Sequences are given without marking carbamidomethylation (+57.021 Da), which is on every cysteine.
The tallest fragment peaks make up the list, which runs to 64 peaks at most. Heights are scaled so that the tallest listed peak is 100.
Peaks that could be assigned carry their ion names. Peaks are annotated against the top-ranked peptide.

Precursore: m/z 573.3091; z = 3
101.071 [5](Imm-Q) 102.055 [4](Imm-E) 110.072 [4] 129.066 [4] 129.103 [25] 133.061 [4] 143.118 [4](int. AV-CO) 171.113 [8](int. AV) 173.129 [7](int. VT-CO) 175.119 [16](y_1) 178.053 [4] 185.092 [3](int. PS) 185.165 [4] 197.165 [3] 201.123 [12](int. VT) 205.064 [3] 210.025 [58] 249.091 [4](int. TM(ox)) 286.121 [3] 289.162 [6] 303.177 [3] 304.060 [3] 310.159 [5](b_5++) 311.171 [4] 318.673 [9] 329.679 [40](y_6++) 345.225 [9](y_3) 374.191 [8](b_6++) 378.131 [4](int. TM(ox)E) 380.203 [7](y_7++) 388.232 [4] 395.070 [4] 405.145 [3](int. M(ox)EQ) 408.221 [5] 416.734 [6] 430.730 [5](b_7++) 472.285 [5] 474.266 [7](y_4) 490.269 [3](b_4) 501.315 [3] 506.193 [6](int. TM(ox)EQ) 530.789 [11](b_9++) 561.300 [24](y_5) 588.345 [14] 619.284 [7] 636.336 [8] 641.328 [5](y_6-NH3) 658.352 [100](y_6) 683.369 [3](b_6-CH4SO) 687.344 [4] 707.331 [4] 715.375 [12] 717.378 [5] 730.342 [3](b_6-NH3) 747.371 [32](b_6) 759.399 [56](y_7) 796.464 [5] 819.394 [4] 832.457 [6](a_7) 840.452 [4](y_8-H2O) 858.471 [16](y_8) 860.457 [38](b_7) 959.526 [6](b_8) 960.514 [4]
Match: KITM(ox)EQIVTPSEAVR
Confidence: 99%
Modified residues: oxidation on M4; Calculated monoisotopic mass: 1716.9080 Da; Mass error: -1.5 ppm; Share of listed intensity explained: 67%; Bond coverage: 10 of 14; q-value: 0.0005; Organism: Burkholderia thailandensis; Precursor neutral mass: 1716.905 Da; Stretches of unproven order: K1-M4, A13-V14

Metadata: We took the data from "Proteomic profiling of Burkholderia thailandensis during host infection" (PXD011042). Species in the dataset: Homo sapiens and Burkholderia thailandensis. Sample conditions: extract: total lysate (input); fraction: gel band 9. The proteins had been digested by trypsin. Run on Q Exactive.